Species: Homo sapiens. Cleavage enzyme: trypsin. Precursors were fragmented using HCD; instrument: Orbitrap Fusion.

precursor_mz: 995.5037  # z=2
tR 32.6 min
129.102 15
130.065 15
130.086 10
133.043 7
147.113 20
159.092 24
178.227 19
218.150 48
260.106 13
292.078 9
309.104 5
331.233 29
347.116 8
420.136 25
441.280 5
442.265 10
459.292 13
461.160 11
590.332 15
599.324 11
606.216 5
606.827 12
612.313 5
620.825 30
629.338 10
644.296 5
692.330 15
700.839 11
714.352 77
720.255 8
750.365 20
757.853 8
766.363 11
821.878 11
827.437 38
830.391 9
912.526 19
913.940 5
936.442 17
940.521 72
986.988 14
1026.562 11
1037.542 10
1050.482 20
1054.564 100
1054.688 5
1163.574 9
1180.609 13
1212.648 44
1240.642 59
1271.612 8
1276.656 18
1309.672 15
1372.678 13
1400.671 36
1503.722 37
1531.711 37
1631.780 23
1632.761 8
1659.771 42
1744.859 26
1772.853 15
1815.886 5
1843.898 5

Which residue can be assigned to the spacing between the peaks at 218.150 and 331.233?
A gap of 113.083 fits leucine or isoleucine (L/I), residue mass 113.084.

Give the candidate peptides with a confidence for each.
GRLGSQDLLNWC[Carbamidomethyl]MQIAK
Estimated confidence: 99%
Also possible: none found

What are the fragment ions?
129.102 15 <y1-H2O>
130.065 15 <?>
130.086 10 <y1-NH3>
133.043 7 <imm C(cam)>
147.113 20 <y1>
159.092 24 <imm W>
178.227 19 <?>
218.150 48 <y2>
260.106 13 <internal MQ>
292.078 9 <internal C[Carbamidomethyl]M>
309.104 5 <?>
331.233 29 <y3>
347.116 8 <internal WC[Carbamidomethyl]>
420.136 25 <internal C[Carbamidomethyl]MQ>
441.280 5 <y4-H2O>
442.265 10 <y4-NH3>
459.292 13 <y4>
461.160 11 <internal NWC[Carbamidomethyl]>
590.332 15 <y5>
599.324 11 <b6>
606.216 5 <internal WC[Carbamidomethyl]MQ>
606.827 12 <?>
612.313 5 <b11-NH3++>
620.825 30 <b11++>
629.338 10 <?>
644.296 5 <?>
692.330 15 <b12-NH3++>
700.839 11 <b12++>
714.352 77 <b7>
720.255 8 <?>
750.365 20 <y6>
757.853 8 <b13-NH3++>
766.363 11 <b13++>
821.878 11 <b14-NH3++>
827.437 38 <b8>
830.391 9 <b14++>
912.526 19 <a9>
913.940 5 <b16-NH3++>
936.442 17 <y7>
940.521 72 <b9>
986.988 14 <p-NH3++>
1026.562 11 <a10>
1037.542 10 <b10-NH3>
1050.482 20 <y8>
1054.564 100 <b10>
1054.688 5 <?>
1163.574 9 <y9>
1180.609 13 <?>
1212.648 44 <a11>
1240.642 59 <b11>
1271.612 8 <?>
1276.656 18 <y10>
1309.672 15 <?>
1372.678 13 <a12>
1400.671 36 <b12>
1503.722 37 <a13>
1531.711 37 <b13>
1631.780 23 <a14>
1632.761 8 <?>
1659.771 42 <b14>
1744.859 26 <a15>
1772.853 15 <b15>
1815.886 5 <a16>
1843.898 5 <b16>